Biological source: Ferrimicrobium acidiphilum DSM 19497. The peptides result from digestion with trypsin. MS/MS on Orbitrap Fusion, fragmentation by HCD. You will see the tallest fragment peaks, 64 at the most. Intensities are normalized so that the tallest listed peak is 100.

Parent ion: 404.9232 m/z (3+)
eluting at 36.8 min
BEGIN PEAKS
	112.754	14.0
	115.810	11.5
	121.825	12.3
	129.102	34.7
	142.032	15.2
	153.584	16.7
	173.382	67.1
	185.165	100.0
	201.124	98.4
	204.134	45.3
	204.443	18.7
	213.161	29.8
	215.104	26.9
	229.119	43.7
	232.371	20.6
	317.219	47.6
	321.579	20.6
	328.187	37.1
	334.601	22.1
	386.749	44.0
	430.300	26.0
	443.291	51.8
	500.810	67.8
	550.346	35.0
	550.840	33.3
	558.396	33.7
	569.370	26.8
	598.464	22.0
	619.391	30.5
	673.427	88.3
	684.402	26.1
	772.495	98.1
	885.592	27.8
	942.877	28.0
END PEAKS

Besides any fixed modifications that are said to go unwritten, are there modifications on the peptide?
No, there is none to report.

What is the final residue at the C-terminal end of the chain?
Lysine [K].

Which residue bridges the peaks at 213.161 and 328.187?
The gap amounts to 115.026; the matching residue is aspartate (D) at residue mass 115.027.

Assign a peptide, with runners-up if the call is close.
LVDLVDKIIGK (near certain)

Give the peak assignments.
129.102 y1-18, 185.165 a2, 201.124 internal DL-28, 204.134 y2, 213.161 b2, 215.104 internal VD, 229.119 internal DL, 317.219 y3, 328.187 b3, 386.749 y7^2+, 430.300 y4, 443.291 y8^2+, 500.810 y9^2+, 550.346 y10^2+, 558.396 y5, 673.427 y6, 772.495 y7, 885.592 y8

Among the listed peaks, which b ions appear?
b2 and b3.

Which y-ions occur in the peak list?
y2, y3, y4, y5, y6, y7, y8, y9 and y10.